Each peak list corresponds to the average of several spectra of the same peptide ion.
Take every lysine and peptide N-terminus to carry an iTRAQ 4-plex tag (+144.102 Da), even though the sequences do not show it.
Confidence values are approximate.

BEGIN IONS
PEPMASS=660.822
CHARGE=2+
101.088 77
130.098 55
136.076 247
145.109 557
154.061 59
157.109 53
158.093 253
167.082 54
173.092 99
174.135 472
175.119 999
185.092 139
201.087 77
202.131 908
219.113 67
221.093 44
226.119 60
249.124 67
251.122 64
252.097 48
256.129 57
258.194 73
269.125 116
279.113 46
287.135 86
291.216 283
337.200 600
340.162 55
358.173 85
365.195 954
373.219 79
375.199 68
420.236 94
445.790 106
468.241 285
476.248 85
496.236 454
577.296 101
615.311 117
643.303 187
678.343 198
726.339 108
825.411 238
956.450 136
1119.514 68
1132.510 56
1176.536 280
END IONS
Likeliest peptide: GYMFTTTAER (firm, 99%)
Modified residues: only the fixed ones; Elemental formula: C55[13C]3H89N14[15N]O18S; Calculated monoisotopic mass: 1319.6302 Da; Matched intensity: 81%; Cleavages seen: 8 of 9
Ions assigned:
imm(Y): 136.076
whole tag: 145.109
y_1-18: 157.109
y_1-17: 158.093
internal TA: 173.092
a_1: 174.135
y_1: 175.119
internal AE: 201.087
b_1: 202.131
internal FT: 249.124
internal MF-28: 251.122
internal MF: 279.113
y_2-17: 287.135
a_2: 337.200
y_3-17: 358.173
b_2: 365.195
y_3: 375.199
a_3: 468.241
y_4: 476.248
b_3: 496.236
y_5: 577.296
a_4: 615.311
b_4: 643.303
y_6: 678.343
b_5-18: 726.339
y_7: 825.411
y_8: 956.450
y_9: 1119.514

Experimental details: Derived from Arabidopsis thaliana. Dissociation method: HCD.